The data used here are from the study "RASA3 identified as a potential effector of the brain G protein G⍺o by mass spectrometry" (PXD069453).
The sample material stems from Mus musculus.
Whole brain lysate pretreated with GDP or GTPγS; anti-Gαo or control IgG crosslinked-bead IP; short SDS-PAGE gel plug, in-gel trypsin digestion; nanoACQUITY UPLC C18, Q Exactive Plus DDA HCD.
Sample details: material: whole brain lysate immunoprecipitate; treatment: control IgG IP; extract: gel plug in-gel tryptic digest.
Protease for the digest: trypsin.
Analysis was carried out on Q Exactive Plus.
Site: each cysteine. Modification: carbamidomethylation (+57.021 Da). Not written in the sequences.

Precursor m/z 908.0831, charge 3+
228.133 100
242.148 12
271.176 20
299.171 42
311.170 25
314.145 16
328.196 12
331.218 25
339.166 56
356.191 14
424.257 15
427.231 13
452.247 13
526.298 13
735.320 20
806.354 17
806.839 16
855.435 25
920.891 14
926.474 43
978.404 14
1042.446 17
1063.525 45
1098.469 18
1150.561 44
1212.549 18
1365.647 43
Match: GAVAGGLIQDLDN[Deamidated]CSVMAVDCEDRR
Confidence: fair
Alternative assignments: none close
Observed mass: 2721.227 Da
Identified fragments: 228.13 -> b3, 299.17 -> b4, 331.22 -> y2, 735.32 -> y5, 271.18 -> a4, 1212.55 -> y21(2+), 1042.45 -> y17(2+), 806.84 -> y13(2+), 356.19 -> b5, 920.89 -> y15(2+), 978.40 -> y16(2+), 526.30 -> b7, 242.15 -> int. IQ, 328.20 -> a5